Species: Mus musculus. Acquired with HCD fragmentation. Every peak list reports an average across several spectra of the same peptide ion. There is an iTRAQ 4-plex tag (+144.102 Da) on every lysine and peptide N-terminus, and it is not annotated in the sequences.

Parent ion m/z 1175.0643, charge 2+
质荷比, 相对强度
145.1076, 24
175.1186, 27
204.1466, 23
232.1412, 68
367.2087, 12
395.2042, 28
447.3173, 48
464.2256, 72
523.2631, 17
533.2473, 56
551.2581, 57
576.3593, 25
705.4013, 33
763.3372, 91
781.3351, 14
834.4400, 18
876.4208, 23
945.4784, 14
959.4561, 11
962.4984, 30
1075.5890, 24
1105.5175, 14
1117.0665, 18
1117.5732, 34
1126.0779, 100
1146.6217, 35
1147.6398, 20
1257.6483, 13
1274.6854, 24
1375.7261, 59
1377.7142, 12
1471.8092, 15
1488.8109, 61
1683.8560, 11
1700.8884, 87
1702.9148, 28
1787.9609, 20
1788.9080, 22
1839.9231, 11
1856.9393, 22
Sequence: SYSS(ph)PDITQALQEEEKR, 0.75 or SYS(ph)SPDITQALQEEEKR, 0.20
Too few site-determining ions to place the modification firmly.
Protein's organism: Mus musculus
Fragment assignments for the leading candidate:
145.1076 → cleaved tag
175.1186 → y1
204.1466 → a1
232.1412 → b1
367.2087 → a2
395.2042 → b2
447.3173 → y2
464.2256 → b3-H2O
551.2581 → b4-H3PO4
576.3593 → y3
705.4013 → y4
763.3372 → b6-H3PO4
834.4400 → y5
876.4208 → b7-H3PO4
945.4784 → y6-NH3
962.4984 → y6
1075.5890 → y7
1105.5175 → b9-H3PO4
1126.0779 → p-H3PO4^2+
1146.6217 → y8
1147.6398 → y8 M+1
1257.6483 → y9-NH3
1274.6854 → y9
1375.7261 → y10
1488.8109 → y11
1683.8560 → y13-NH3
1700.8884 → y13
1856.9393 → y15-H3PO4